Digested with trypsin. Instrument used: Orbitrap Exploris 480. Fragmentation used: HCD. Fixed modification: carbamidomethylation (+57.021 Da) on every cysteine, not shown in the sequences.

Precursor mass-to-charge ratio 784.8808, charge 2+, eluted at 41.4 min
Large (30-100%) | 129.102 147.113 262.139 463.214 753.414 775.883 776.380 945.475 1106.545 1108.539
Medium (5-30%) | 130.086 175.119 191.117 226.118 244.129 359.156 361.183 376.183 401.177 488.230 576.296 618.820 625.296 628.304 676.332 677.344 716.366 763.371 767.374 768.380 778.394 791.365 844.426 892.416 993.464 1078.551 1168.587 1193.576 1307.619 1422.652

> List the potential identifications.
REDVQYTTLSNDK [very strong, 99%]

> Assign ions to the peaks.
m/z 129.10: y1-H2O
m/z 130.09: y1-NH3
m/z 147.11: y1
m/z 244.13: y2-H2O
m/z 262.14: y2
m/z 359.16: y3-NH3
m/z 376.18: y3
m/z 401.18: b3
m/z 463.21: y4
m/z 488.23: b8-H2O++
m/z 576.30: y5
m/z 628.30: b5
m/z 677.34: y6
m/z 763.37: a6
m/z 775.88: p-H2O++
m/z 778.39: y7
m/z 791.37: b6
m/z 892.42: b7
m/z 993.46: b8
m/z 1078.55: a9
m/z 1106.55: b9
m/z 1168.59: y10
m/z 1193.58: b10
m/z 1307.62: b11
m/z 1422.65: b12

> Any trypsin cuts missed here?
1, C-terminal to R1.

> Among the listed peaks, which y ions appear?
y1, y2, y3, y4, y5, y6, y7 and y10.

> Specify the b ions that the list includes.
b3, b5, b6, b7, b8, b9, b10, b11 and b12.

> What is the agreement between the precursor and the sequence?
Compared with the calculated m/z (784.8812), the error amounts to -0.5 ppm.